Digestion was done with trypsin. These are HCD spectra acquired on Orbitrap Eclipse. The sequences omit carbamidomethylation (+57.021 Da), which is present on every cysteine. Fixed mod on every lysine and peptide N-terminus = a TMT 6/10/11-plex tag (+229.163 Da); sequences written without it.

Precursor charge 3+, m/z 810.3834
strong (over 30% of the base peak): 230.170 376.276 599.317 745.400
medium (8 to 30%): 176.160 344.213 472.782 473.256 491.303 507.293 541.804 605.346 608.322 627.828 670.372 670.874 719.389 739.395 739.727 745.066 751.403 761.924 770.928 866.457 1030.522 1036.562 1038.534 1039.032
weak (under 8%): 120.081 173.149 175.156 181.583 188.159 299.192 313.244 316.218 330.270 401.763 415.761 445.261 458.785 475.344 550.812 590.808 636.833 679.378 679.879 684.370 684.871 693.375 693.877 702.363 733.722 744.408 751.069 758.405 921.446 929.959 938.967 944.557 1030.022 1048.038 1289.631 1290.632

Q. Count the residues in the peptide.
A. 14 amino acid residues.

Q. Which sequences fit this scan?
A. NEKNS[Phospho]S[Phospho]DGIFNNDK (99%)

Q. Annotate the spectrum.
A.
  120.081 imm. F
  230.170 whole tag
  316.218 a1
  344.213 b1
  376.276 y1
  415.761 b3++
  445.261 a2
  472.782 b4++
  473.256 b2
  491.303 y2
  507.293 b5-H3PO4++
  605.346 y3
  702.363 y4-NH3
  719.389 y4
  866.457 y5
  929.959 y12-H3PO4++
  944.557 b4
  1036.562 y7

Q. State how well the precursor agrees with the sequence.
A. Taking 810.3833 as the calculated m/z, the error equals +0.1 ppm.

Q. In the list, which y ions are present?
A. y1, y2, y3, y4, y5 and y7.

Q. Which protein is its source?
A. Major facilitator superfamily domain-containing protein, putative (PF3D7_1440800, Q8IL62), residues 324 to 337.

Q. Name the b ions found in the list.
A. b1, b2, b3 and b4.